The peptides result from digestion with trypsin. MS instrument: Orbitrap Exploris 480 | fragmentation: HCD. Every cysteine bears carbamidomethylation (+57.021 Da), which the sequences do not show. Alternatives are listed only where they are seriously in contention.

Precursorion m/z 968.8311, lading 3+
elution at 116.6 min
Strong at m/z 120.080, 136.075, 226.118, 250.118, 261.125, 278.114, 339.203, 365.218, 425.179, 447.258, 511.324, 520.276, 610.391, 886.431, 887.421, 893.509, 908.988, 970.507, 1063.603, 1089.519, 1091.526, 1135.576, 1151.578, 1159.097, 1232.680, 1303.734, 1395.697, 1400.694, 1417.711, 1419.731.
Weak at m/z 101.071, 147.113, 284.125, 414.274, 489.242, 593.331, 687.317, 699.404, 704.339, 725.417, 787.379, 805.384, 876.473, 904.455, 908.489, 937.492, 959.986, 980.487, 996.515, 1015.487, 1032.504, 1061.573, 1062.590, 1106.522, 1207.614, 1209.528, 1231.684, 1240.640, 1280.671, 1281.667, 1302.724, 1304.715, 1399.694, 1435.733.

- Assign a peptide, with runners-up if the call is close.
  IM(ox)VETNTVQGPPLIDGCGLPADVPPAVK
Reliability: 99%

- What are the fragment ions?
  101.07 immonium Q; 147.11 y1; 261.13 b2; 284.13 int(PAD); 339.20 int(GLPA); 365.22 int(GPPL); 414.27 y4; 447.26 y9(2+); 489.24 b4; 511.32 y5; 593.33 int(PPLIDG); 610.39 y6; 704.34 b6; 725.42 y7; 787.38 b7-H2O; 805.38 b7; 876.47 y9-NH3; 886.43 b8-H2O; 887.42 b8-NH3; 893.51 y9; 904.46 b8; 908.49 y18(2+); 908.99 y18(2+) 13C; 1015.49 b9-NH3; 1032.50 b9; 1063.60 y11; 1089.52 b10; 1280.67 y13; 1281.67 y13 13C; 1395.70 y14

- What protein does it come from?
  Substrate-binding component of ABC transporter (pRL100259, Q1M7P4, Rhizobium johnstonii), residues 336 to 363; the same sequence is also encoded elsewhere (other genes: 4).